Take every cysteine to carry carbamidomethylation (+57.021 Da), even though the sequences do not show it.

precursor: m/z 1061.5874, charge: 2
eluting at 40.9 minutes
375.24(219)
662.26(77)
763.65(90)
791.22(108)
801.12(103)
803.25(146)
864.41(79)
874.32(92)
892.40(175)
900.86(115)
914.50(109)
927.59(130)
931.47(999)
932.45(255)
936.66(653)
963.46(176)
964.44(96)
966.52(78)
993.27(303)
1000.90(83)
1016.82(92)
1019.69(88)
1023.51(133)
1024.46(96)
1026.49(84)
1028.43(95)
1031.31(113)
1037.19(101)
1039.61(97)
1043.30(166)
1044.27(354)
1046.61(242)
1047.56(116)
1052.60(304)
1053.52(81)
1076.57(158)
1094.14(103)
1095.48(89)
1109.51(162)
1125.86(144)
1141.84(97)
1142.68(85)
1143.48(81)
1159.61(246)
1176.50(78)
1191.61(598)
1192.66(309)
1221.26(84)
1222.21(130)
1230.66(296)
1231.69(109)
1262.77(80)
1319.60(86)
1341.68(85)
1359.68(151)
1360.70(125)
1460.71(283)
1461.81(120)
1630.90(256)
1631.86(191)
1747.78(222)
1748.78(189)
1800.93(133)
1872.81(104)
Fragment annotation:
* 375.24 = y3 +LSR
* 931.47 = y8
* 1046.61 = y9 +D
* 1159.61 = y10 +I
* 1230.66 = y11 +A
* 1359.68 = y12 +E
* 1460.71 = y13 +T
* 1630.90 = y15 +GL
* 1800.93 = y17 +GL
* 900.86 = y17^2
* 936.66 = y18^2 +A
* 993.27 = y19^2 +L
* 662.26 = b7
* 892.40 = b9 +TE
* 963.46 = b10 +A
* 1076.57 = b11 +I
* 1191.61 = b12 +D
* 1319.60 = b13 +K
* 1747.78 = b17
* 914.50 = y8-NH3
* 1028.43 = y9-H2O
* 1341.68 = y12-H2O
* 927.59 = y18-H2O^2
* 966.52 = b19-NH3^2
* 864.41 = a9
* 1052.60 = prec-H2O^2
* 932.45 = y8 M+1
* 964.44 = b10 M+1
* 1047.56 = y9 M+1
* 1192.66 = b12 M+1
* 1231.69 = y11 M+1
* 1360.70 = y12 M+1
* 1461.81 = y13 M+1
* 1631.86 = y15 M+1
* 1748.78 = b17 M+1
Top hit: HLAGLGLTEAIDKNKADLSR
Probability: 0.99
Alternatives: none found
Mods: none; Elemental formula: C91H156N28O30; Calculated monoisotopic mass: 2121.1542 Da; Mass error: +2.8 ppm; Explained intensity: 70%; Protein match: Serpin H1 (Serpinh1, P19324); Residues: 319-338; Observed mass: 2121.160 Da; Residues whose order the peaks leave open: G4-L5, G6-L7, N14-D17, L18-R20

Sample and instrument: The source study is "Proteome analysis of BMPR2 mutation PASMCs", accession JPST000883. The sample comes from Mus musculus. The sample: material: pulmonary artery smooth muscle cells; treatment: hypoxia. For digestion, trypsin was used. Source instrument: Orbitrap Fusion ETD. Low-resolution MS/MS; allow 0.5 m/z on fragment masses.